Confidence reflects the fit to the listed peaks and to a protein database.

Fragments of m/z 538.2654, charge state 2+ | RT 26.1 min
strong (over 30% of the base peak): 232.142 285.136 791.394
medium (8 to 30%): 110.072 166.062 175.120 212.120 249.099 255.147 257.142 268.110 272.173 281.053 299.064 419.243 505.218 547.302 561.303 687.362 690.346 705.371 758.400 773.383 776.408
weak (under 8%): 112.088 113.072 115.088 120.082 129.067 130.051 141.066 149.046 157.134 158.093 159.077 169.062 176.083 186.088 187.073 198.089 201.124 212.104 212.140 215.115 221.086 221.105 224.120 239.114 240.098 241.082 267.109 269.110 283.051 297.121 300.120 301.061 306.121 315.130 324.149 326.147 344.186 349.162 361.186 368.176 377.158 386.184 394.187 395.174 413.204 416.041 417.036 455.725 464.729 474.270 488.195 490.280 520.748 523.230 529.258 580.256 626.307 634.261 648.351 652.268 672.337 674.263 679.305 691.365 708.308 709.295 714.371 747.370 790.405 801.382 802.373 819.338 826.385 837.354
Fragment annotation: 175.120 = y1; 232.142 = y2; 361.186 = y3; 474.270 = y4; 561.303 = y5; 690.346 = y6; 791.394 = y7; 464.729 = y8²⁺; 285.136 = b2; 386.184 = b3; 158.093 = y1-NH3; 215.115 = y2-NH3; 672.337 = y6-H2O; 773.383 = y7-H2O; 455.725 = y8-H2O²⁺; 368.176 = b3-H2O; 826.385 = b7-H2O; 257.142 = a2; 529.258 = precursor-H2O²⁺; 159.077 = internal Q[+0.9840]G-CO; 187.073 = internal Q[+0.9840]G; 201.124 = internal SL; 221.105 = internal HT-H2O; 239.114 = internal HT; 110.072 = H immonium; 112.088 = R-NH3 immonium; 120.082 = F immonium
Best match: FHTESLQ[+0.9840]GR [almost certain, 99%]
Modified residues: deamidation on Q7 | Chemical formula: C46H70N14O16 | Calculated mass: 1074.5094 Da | Error: +6.3 ppm | Explained intensity: 51%

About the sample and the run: Organism(s): Homo sapiens. Proteolytic enzyme: trypsin. Method used for fragmentation: HCD.